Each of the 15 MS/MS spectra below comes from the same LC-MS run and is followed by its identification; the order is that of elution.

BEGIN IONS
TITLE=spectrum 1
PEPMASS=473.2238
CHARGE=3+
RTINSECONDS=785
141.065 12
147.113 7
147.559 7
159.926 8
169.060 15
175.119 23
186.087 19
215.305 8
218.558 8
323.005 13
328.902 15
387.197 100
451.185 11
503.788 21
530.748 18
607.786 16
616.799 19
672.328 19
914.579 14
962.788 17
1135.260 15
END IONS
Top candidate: ANATHNHGLDPDR (probable)
Measured neutral mass: 1416.650 Da | Order taken from the database: A1-N2, A3-T4, H5-H7, G8-D10, P11-D12
Fragment ions:
387.197	y3
175.119	y1
186.087	b2
672.328	y6
616.799	y11++
530.748	y9++
607.786	y11-H2O++
169.060	b2-NH3

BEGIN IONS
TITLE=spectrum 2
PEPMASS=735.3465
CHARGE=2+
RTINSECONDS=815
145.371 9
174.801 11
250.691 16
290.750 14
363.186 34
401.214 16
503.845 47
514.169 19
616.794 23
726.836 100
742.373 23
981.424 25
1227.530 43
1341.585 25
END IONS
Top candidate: KNTGPDDHEISEK (probable)
Measured neutral mass: 1468.678 Da | Order taken from the database: T3-G4, P5-D7, H8-I10, S11-K13
Fragment ions:
726.836	p-NH3++
1227.530	y11
363.186	y3
1341.585	y12
742.373	y6
401.214	b4

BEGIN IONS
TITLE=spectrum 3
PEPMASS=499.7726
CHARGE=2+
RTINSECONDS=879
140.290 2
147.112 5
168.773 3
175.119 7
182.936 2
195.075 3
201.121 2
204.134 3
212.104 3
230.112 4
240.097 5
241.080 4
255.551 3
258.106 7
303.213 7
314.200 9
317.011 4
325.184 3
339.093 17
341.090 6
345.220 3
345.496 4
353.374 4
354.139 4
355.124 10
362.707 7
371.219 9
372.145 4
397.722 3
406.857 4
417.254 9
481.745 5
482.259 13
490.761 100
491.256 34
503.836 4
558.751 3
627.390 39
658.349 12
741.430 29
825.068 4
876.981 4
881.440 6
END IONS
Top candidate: QENPLNKR (probable)
Measured neutral mass: 997.531 Da | Order taken from the database: Q1-E2, P4-L5
Fragment ions:
490.761	p-H2O++
627.390	y5
491.256	p-NH3++
741.430	y6
355.124	b3-NH3
314.200	y5++
371.219	y6++
417.254	y3
258.106	b2
175.119	y1
303.213	y2
362.707	y6-NH3++
240.097	b2-H2O
230.112	a2
354.139	b3-H2O
372.145	b3
241.080	b2-NH3
325.184	NPL internal

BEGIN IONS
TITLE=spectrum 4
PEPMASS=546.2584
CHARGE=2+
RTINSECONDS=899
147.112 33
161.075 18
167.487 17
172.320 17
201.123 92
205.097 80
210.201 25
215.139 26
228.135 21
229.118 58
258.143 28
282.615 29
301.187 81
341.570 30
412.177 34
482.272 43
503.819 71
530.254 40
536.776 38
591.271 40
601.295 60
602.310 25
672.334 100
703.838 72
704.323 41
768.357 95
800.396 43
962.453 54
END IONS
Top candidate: FGSQAADNPGK (confident)
Protein: Carbon catabolite repressor protein 4 homolog 1 (CCR4-1, Q8W0Z9) | Measured neutral mass: 1090.502 Da | Order taken from the database: F1-G2, D7-N8, P9-G10
Fragment ions:
672.334	y7
301.187	y3
205.097	b2
601.295	y6
800.396	y8
530.254	y5
147.112	y1

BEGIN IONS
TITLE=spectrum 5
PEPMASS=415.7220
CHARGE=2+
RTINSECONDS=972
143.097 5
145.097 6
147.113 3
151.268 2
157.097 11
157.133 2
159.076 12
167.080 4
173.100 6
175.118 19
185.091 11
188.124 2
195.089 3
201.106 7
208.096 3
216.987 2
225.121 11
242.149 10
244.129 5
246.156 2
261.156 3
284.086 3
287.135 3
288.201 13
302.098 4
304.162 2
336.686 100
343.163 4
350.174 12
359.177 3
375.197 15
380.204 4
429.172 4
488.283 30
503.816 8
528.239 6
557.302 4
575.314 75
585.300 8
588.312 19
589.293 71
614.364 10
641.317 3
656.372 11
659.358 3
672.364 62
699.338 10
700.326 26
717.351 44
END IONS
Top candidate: ASPSLAER (confident)
Measured neutral mass: 829.429 Da | Order taken from the database: none
Fragment ions:
336.686	y6++
575.314	y5
672.364	y6
488.283	y4
175.118	y1
375.197	y3
159.076	b2
157.097	SP-CO internal
185.091	SP internal
380.204	y7++
167.080	SP-H2O internal
343.163	b4
557.302	y5-H2O
287.135	y2-NH3
304.162	y2

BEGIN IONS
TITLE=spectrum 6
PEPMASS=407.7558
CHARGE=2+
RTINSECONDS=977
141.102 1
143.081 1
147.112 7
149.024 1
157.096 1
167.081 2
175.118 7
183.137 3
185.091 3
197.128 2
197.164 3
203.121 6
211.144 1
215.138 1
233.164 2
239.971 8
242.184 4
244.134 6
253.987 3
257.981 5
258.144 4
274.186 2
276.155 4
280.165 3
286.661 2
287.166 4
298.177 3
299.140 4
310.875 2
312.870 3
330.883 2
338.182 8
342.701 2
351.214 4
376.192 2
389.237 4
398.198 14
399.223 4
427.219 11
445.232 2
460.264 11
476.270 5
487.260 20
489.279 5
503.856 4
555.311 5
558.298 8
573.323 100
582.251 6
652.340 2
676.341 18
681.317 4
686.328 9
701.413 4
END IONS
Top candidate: IKPSLEK (confident)
Measured neutral mass: 813.497 Da | Order taken from the database: none
Fragment ions:
573.323	y5
427.219	PSLE internal
147.112	y1
476.270	y4
555.311	y5-H2O
276.155	y2
351.214	y6++
701.413	y6
287.166	y5++
389.237	y3
242.184	b2
258.144	y2-H2O
298.177	PSL internal
185.091	PS internal
280.165	PSL-H2O internal
167.081	PS-H2O internal
342.701	y6-NH3++
157.096	PS-CO internal

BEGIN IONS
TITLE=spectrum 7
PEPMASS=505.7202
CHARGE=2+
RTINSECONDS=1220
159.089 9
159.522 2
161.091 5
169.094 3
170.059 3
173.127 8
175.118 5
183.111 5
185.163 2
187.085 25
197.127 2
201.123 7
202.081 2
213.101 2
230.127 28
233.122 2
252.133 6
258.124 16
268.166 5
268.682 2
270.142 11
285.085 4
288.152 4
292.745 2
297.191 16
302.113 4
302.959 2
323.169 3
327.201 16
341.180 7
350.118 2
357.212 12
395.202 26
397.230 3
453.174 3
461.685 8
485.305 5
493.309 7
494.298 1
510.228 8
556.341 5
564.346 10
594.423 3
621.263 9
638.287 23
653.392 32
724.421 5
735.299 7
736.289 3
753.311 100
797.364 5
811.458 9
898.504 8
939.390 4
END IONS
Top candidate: AWDQDGYR (confident)
Measured neutral mass: 1009.426 Da | Order taken from the database: G6-Y7
Fragment ions:
753.311	y6
230.127	a2
395.202	y3
638.287	y5
258.124	b2
621.263	y5-NH3
510.228	y4
461.685	y7-NH3++
735.299	y6-H2O
175.118	y1
939.390	y7
302.113	WD internal
736.289	y6-NH3

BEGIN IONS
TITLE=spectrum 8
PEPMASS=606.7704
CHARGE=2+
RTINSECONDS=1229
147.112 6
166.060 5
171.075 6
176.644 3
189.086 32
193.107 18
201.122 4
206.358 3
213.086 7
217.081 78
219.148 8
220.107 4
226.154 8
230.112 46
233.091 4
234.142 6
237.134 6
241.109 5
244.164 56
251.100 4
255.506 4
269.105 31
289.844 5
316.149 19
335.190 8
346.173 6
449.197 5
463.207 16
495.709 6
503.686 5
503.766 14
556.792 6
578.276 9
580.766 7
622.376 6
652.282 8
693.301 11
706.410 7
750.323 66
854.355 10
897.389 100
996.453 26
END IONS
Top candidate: SEVFGDDGATSK (confident)
Measured neutral mass: 1211.526 Da | Order taken from the database: S1-E2, D7-A9
Fragment ions:
897.389	y9
217.081	b2
750.323	y8
230.112	GAT internal
189.086	a2
996.453	y10
316.149	b3
693.301	y7
578.276	y6
335.190	y3
147.112	y1
234.142	y2
449.197	y9++

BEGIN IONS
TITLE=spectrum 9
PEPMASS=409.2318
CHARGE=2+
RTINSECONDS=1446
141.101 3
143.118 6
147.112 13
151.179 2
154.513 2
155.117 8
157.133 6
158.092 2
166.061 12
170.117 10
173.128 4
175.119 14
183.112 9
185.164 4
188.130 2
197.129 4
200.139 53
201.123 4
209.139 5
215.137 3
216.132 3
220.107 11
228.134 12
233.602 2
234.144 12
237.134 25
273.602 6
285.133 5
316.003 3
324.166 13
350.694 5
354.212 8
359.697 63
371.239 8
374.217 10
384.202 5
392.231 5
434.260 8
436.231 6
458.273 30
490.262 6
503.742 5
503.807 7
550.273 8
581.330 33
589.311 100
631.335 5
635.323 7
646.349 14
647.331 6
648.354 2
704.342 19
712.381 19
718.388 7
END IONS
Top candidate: VHFSLSK (confident)
Measured neutral mass: 816.449 Da | Order taken from the database: S4-L5
Fragment ions:
359.697	y6++
581.330	y5
237.134	b2
147.112	y1
234.144	y2
434.260	y4
718.388	y6
384.202	b3
350.694	y6-H2O++
209.139	a2
216.132	y2-H2O

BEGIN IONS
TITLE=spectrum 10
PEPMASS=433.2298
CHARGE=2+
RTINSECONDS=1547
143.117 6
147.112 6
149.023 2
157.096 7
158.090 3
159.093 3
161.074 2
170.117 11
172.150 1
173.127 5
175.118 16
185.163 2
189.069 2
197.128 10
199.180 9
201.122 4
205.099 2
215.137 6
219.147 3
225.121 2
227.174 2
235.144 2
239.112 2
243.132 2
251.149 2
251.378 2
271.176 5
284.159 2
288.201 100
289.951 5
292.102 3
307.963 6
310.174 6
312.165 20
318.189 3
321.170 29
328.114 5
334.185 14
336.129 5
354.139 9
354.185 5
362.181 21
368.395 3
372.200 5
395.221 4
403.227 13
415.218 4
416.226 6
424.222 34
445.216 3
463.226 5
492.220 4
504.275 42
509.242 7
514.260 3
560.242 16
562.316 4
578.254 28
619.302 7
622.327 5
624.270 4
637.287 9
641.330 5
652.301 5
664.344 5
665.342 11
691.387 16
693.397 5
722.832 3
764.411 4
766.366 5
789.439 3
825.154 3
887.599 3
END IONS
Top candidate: (-17.03)-QLHTDLR (confident)
Measured neutral mass: 864.445 Da | Order taken from the database: Q1-L2
Fragment ions:
288.201	y2
504.275	y4
424.222	p-H2O++
321.170	y5++
578.254	b5
362.181	b3
312.165	y5-H2O++
560.242	b5-H2O
175.118	y1
334.185	a3
403.227	y3
197.128	a2
354.139	HTD internal
641.330	y5
463.226	b4
271.176	y2-NH3
336.129	HTD-H2O internal
445.216	b4-H2O
158.090	y1-NH3
225.121	b2
239.112	HT internal
251.149	LH internal

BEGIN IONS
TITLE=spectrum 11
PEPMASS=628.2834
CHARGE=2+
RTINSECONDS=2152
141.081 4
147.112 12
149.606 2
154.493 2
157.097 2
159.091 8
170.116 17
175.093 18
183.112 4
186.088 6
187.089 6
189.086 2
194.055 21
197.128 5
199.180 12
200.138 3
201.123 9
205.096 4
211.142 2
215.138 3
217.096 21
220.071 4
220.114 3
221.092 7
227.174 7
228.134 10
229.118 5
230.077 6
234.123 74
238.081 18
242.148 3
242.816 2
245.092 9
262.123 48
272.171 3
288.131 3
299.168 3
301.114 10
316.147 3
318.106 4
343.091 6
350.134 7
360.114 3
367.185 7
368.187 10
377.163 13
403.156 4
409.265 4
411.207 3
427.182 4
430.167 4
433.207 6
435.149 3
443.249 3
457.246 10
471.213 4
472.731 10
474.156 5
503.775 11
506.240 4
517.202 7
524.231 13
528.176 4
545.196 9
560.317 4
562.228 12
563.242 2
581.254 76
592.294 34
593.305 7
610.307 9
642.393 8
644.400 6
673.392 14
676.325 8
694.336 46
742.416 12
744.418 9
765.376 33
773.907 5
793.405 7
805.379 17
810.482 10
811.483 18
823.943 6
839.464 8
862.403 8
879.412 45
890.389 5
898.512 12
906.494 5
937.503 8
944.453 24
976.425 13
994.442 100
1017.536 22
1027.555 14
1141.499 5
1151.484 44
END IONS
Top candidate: NFDNALGFDDK (confident)
Measured neutral mass: 1254.552 Da | Order taken from the database: D3-N4
Fragment ions:
994.442	b9
581.254	y5
234.123	a2
262.123	b2
694.336	y6
879.412	b8
765.376	y7
976.425	b9-H2O
377.163	y3
524.231	y4
562.228	b5
147.112	y1
301.114	DNA internal
245.092	b2-NH3
545.196	b5-NH3
676.325	y6-H2O
862.403	y8-NH3
186.088	NA internal
433.207	LGFD internal
230.077	DN internal
1141.499	y10
474.156	b4-NH3
205.096	GF internal
299.168	NAL internal
435.149	GFDD internal
360.114	b3-NH3
242.148	ALG internal
563.242	y5-H2O

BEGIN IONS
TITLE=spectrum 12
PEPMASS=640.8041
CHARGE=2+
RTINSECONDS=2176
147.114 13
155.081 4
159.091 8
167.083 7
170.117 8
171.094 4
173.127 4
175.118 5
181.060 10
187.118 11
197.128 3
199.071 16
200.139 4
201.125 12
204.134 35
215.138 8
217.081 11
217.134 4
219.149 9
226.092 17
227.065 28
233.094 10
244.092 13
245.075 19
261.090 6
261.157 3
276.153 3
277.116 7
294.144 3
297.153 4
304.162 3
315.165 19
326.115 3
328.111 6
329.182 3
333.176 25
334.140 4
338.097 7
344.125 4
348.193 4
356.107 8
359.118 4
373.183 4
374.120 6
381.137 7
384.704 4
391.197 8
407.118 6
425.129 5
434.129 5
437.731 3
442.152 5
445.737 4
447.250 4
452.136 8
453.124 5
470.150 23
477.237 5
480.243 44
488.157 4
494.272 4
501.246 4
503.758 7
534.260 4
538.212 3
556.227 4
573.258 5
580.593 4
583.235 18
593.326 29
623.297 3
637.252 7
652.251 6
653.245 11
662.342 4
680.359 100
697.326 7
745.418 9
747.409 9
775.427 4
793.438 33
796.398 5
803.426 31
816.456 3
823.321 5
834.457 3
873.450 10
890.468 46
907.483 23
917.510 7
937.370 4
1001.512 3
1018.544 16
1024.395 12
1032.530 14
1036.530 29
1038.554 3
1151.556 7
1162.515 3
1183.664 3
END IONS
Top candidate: EDENLSLFEGK (confident)
Measured neutral mass: 1279.594 Da | Order taken from the database: none
Fragment ions:
680.359	y6
890.468	y8-NH3
480.243	y4
204.134	y2
793.438	y7
1036.530	y9
593.326	y5
227.065	b2-H2O
333.176	y3
907.483	y8
470.150	b4-H2O
315.165	y3-H2O
245.075	b2
583.235	b5-H2O
244.092	EN internal
147.114	y1
217.081	a2
356.107	b3-H2O
1151.556	y10
277.116	FE internal
374.120	b3
359.118	DEN internal
488.157	b4
662.342	y6-H2O
348.193	SLF internal
445.737	y8-NH3++
775.427	y7-H2O
334.140	FEG internal
261.157	LF internal

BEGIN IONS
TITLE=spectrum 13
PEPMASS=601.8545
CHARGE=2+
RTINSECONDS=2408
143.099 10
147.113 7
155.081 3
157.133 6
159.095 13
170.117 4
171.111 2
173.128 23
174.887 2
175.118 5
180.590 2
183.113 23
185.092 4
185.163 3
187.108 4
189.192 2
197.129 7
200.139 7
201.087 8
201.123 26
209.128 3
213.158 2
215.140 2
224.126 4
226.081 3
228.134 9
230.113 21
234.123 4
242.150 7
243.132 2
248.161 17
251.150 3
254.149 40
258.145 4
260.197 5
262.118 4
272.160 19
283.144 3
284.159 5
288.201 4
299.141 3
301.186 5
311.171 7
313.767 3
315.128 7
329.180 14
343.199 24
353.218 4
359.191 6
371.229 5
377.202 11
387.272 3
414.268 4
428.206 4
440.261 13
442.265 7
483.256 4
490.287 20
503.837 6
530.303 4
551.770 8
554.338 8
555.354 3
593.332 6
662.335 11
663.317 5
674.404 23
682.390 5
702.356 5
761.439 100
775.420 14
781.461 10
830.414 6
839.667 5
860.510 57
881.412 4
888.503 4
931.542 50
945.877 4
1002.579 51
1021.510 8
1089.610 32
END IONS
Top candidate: LSAAVSAILETK (confident)
Measured neutral mass: 1201.694 Da | Order taken from the database: A7-I8
Fragment ions:
761.439	y7
860.510	y8
1002.579	y10
931.542	y9
254.149	b3-H2O
1089.610	y11
201.123	b2
343.199	b4
183.113	b2-H2O
674.404	y6
173.128	a2
230.113	SAA internal
490.287	y4
272.160	b3
248.161	y2
329.180	SAAV internal
377.202	y3
242.150	AAV internal
442.265	b5
147.113	y1
359.191	y3-H2O
593.332	p-NH3++
371.229	VSAI internal
187.108	VS internal
414.268	a5
258.145	AVS internal
215.140	LE-CO internal
171.111	AV internal
243.132	LE internal

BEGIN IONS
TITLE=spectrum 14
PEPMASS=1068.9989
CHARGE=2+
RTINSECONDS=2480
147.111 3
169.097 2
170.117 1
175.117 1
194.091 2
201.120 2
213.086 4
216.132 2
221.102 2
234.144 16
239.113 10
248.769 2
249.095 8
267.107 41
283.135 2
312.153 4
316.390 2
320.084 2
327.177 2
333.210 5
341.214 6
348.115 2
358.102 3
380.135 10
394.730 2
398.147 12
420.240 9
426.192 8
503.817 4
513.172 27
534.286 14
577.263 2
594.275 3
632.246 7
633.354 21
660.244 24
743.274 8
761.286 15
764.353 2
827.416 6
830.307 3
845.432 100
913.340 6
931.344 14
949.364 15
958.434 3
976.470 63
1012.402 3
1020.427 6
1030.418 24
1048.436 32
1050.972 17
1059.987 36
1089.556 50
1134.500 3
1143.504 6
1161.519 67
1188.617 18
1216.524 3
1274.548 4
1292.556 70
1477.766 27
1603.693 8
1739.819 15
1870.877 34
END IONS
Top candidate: HEMDFTSTVIMPDVNSVSK (confident)
Measured neutral mass: 2135.983 Da | Order taken from the database: H1-E2, S7-T8, P12-D13
Fragment ions:
845.432	y8
1292.556	b11
1161.519	b10
976.470	y9
1089.556	y10
267.107	b2
1059.987	p-H2O++
1870.877	y17
1048.436	b9
1477.766	y14
513.172	b4
1030.418	b9-H2O
660.244	b5
633.354	y6
1188.617	y11
234.144	y2
761.286	b6
1739.819	y16
949.364	b8
931.344	b8-H2O
534.286	y5
398.147	b3
380.135	b3-H2O
239.113	a2
420.240	y4
1603.693	b14
743.274	b6-H2O
249.095	b2-H2O
632.246	a5
1143.504	b10-H2O
827.416	y8-H2O
333.210	y3
312.153	PDV internal
1274.548	b11-H2O
213.086	PD internal
147.111	y1
830.307	b7-H2O
216.132	y2-H2O
201.120	TV internal

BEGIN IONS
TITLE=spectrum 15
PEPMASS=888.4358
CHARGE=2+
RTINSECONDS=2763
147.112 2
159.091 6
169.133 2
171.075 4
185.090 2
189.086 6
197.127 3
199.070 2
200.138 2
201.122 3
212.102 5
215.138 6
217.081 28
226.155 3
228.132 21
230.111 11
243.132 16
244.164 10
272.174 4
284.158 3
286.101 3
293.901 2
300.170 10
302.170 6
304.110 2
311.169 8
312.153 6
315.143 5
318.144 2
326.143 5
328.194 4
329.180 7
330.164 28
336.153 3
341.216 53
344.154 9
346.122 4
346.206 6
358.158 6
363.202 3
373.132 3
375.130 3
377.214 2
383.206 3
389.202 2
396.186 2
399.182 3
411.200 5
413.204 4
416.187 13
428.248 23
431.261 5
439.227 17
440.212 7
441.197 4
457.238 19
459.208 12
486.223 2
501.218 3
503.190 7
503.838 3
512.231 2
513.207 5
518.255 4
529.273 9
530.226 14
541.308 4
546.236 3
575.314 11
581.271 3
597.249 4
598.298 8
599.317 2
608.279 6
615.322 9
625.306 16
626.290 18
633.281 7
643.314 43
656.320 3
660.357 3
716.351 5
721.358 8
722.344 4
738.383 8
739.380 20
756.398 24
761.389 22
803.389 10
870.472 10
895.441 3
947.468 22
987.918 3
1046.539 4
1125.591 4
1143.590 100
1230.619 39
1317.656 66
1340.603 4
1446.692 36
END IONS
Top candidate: TDLESSPVWWFSPPK (confident)
Measured neutral mass: 1774.857 Da | Order taken from the database: T1-D2
Fragment ions:
1143.590	y9
1317.656	y11
341.216	y3
1230.619	y10
1446.692	y12
217.081	b2
330.164	b3
428.248	y4
761.389	y6
947.468	y7
243.132	LE internal
459.208	b4
575.314	y5
244.164	y2
189.086	a2
358.158	DLE internal
215.138	LE-CO internal
159.091	imm W
312.153	b3-H2O
302.170	a3
716.351	PVWWF internal
1046.539	y8
1125.591	y9-H2O
441.197	b4-H2O
197.127	PV internal
284.158	SPV internal
286.101	ESS-H2O internal
383.206	PVW internal
546.236	b5
226.155	y2-H2O
185.090	SP internal
169.133	PV-CO internal
304.110	ESS internal
199.070	b2-H2O
147.112	y1

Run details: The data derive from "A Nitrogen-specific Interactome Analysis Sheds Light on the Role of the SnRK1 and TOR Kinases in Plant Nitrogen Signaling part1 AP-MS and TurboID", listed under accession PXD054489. The sample was prepared from Arabidopsis thaliana. The study maps nitrogen-dependent interactomes of the SnRK1 and TOR kinase complexes in Arabidopsis PSB-D cell suspension cultures. Bait fusions were analysed by GSrhino affinity purification or TurboID proximity labeling, in triplicate, under 48 h nitrogen starvation or after 1 mM KNO3 repletion (15 min or 1 h), with wild-type or GFP-TurboID negative controls. Sample details: strain: PSB-D cell culture; material: cell suspension culture cells. The protease used was trypsin. Mass spectrometer: Q Exactive.